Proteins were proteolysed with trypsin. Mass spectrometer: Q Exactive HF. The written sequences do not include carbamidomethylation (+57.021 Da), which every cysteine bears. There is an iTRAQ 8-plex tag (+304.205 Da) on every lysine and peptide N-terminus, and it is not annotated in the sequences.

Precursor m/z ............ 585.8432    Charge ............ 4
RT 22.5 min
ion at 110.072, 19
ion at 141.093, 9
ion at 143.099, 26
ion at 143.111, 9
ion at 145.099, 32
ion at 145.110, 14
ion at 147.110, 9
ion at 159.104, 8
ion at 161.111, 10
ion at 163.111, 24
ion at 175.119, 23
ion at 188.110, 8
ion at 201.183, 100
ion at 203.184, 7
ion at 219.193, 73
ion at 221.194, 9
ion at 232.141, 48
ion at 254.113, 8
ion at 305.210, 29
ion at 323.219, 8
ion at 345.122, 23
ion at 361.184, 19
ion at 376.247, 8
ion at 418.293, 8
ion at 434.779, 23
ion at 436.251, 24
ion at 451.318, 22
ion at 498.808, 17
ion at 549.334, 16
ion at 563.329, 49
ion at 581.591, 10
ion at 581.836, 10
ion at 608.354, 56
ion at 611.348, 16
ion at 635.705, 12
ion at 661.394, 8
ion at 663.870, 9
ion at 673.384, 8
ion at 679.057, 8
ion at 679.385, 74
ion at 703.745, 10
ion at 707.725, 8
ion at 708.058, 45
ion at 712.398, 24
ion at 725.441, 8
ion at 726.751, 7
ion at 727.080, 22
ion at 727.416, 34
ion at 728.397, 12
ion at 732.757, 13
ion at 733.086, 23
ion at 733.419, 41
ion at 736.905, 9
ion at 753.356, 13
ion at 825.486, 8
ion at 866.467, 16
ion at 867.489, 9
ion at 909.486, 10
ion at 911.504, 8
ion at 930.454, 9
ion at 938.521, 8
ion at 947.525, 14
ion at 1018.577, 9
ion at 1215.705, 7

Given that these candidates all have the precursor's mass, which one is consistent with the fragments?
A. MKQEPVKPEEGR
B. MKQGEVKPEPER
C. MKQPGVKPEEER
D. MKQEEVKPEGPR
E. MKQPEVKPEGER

Answer A: MKQEPVKPEEGR.

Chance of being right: 99%
Peak identities:
  175.119 y1
  232.141 y2
  361.184 y3
  434.779 b2^2+
  436.251 b1
  498.808 b3^2+
  563.329 b4^2+
  581.591 precursor-NH3^4+
  608.354 y8^2+
  635.705 y11^3+
  661.394 b6^2+
  663.870 y9-H2O^2+
  703.745 b10^3+
  728.397 y10-NH3^2+
  736.905 y10^2+
  1215.705 y8